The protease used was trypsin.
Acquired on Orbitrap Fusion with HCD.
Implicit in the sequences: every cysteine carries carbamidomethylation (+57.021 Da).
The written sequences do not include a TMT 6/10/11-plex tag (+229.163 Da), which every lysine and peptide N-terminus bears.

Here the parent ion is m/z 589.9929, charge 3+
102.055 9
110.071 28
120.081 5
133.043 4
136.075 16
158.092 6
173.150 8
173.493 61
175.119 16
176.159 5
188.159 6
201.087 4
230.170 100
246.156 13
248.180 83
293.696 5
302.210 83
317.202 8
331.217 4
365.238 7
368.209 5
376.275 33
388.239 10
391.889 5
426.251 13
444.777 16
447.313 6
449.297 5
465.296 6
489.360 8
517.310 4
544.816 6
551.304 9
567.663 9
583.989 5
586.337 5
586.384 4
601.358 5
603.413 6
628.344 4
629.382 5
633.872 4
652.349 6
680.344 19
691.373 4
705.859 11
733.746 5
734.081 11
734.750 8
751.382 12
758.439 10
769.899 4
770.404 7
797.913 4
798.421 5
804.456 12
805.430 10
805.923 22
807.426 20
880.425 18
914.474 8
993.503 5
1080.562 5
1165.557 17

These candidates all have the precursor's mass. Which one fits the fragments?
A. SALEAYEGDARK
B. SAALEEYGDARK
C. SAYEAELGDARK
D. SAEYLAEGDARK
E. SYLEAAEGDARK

Answer: C
For the b and y ions, the match counts are 7 for A, 7 for B, 13 for C, 9 for D and 7 for E.

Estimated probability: 99%
Annotation: 376.28 = y1 | 603.41 = y3 | 302.21 = y3++ | 444.78 = y6++ | 544.82 = y8++ | 317.20 = b1 | 388.24 = b2 | 551.30 = b3 | 680.34 = b4 | 751.38 = b5 | 880.43 = b6 | 993.50 = b7 | 1165.56 = b9 | 586.38 = y3-NH3 | 293.70 = y3-NH3++ | 758.44 = y5-NH3 | 652.35 = a4 | 583.99 = precursor-H2O+++ | 102.06 = immonium E | 136.08 = immonium Y | 230.17 = whole tag